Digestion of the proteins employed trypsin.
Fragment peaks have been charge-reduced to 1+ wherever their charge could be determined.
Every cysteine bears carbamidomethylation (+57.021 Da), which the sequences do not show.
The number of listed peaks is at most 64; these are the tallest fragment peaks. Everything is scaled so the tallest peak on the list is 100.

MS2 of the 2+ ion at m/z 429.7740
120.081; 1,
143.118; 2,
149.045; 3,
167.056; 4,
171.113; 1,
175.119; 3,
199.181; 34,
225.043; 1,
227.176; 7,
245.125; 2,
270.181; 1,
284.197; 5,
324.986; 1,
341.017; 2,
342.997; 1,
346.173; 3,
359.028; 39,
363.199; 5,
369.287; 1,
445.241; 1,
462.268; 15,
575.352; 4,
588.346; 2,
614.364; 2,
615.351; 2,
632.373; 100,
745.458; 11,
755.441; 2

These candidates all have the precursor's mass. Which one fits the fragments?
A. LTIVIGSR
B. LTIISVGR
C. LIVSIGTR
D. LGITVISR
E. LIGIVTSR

Option: E; peptide: LIGIVTSR. Series b and y, matched ions: 2 for A, 2 for B, 4 for C, 5 for D and 8 for E.

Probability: 99%
Labelled peaks: 143.118 internal IG-CO | 171.113 internal IG | 175.119 y1 | 199.181 a2 | 227.176 b2 | 245.125 y2-NH3 | 270.181 internal GIV | 284.197 b3 | 346.173 y3-NH3 | 363.199 y3 | 445.241 y4-NH3 | 462.268 y4 | 575.352 y5 | 614.364 y6-H2O | 615.351 y6-NH3 | 632.373 y6 | 745.458 y7